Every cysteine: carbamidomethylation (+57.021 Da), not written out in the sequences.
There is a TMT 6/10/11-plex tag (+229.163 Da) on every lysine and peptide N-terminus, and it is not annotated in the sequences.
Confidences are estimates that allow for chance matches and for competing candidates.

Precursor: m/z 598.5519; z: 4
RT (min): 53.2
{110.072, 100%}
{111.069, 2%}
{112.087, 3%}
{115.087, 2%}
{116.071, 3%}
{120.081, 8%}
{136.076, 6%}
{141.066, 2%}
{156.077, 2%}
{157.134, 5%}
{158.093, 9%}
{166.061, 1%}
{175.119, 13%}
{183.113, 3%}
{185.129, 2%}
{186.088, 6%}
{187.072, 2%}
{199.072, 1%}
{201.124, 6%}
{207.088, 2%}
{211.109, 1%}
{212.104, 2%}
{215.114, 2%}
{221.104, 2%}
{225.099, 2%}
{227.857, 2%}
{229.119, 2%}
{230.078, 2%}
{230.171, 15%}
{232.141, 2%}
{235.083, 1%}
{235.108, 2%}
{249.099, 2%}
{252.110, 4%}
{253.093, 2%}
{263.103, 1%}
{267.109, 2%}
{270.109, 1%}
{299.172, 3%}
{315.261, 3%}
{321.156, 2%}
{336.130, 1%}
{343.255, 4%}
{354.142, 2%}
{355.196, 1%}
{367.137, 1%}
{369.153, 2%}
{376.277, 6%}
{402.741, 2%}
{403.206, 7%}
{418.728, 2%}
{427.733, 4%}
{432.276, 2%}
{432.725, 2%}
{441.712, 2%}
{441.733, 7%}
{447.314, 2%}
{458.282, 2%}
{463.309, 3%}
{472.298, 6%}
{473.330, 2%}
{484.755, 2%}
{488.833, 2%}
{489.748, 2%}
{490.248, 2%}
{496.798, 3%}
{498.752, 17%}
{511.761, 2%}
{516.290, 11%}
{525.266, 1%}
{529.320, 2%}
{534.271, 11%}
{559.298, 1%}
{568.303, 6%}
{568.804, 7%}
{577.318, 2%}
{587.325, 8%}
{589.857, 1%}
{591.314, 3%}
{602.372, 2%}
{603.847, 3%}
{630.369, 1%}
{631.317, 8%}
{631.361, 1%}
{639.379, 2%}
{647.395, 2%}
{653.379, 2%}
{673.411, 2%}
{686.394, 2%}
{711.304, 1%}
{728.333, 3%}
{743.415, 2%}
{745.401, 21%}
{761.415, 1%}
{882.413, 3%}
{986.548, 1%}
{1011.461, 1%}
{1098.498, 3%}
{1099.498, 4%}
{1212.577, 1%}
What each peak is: 175.12 y1; 232.14 y2; 403.21 y4; 516.29 y5; 631.32 y6; 882.41 y8; 441.71 y8^2; 1011.46 y9; 1098.50 y10; 343.26 b1; 472.30 b2; 529.32 b3; 630.37 b4; 745.40 b5; 441.73 b6^2; 498.75 b7^2; 534.27 b8^2; 158.09 y1-17; 215.11 y2-17; 728.33 y7-17; 432.73 b6-18^2; 489.75 b7-18^2; 525.27 b8-18^2; 315.26 a1; 602.37 a4; 157.13 int(AI-28); 183.11 int(IS-18); 185.13 int(AI); 186.09 int(NA); 187.07 int(EG); 201.12 int(IS); 225.10 int(DH-28); 229.12 int(DL); 230.08 int(ND); 249.10 int(EH-18); 252.11 int(HN); 253.09 int(DH); 267.11 int(EH); 299.17 int(NAI); 336.13 int(TDH-18); 354.14 int(TDH); 367.14 int(DHN); 110.07 imm. H; 112.09 imm. R-17; 230.17 tag ion; 1099.50 y10 M+1
Peptide: IEGTDHNAIISEHNDLGNGR
Certainty: 0.99
Modified residues: only the fixed ones
Chemical formula: C96[13C]4H160N31[15N]O36
Calculated mass: 2390.1778 Da
Error: +0.3 ppm
Intensity explained: 71%
Backbone bonds with an ion: 16 of 19
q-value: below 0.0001
Source protein: F-actin-capping protein subunit alpha (cpa, Q9W2N0)
Location: 65-84
Measured neutral mass: 2390.178 Da

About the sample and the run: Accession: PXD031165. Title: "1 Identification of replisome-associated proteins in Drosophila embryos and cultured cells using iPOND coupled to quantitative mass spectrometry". The sample originates from Drosophila melanogaster. EdU pulse (about 10 min) or thymidine chase (30 min), formaldehyde fixation, click biotinylation, streptavidin capture; trypsin digestion, TMT10plex labelling, MudPIT LC-MS/MS on Exploris 480 (embryos) or Q Exactive HF (S2 cells), Proteome Discoverer search results. Sample details: extract: iPOND streptavidin pull-down of EdU-labelled nascent chromatin; multiplexed conditions: EdU pulse and thymidine chase replicates. Peptides were produced with trypsin as the protease. Precursor fragmentation: HCD.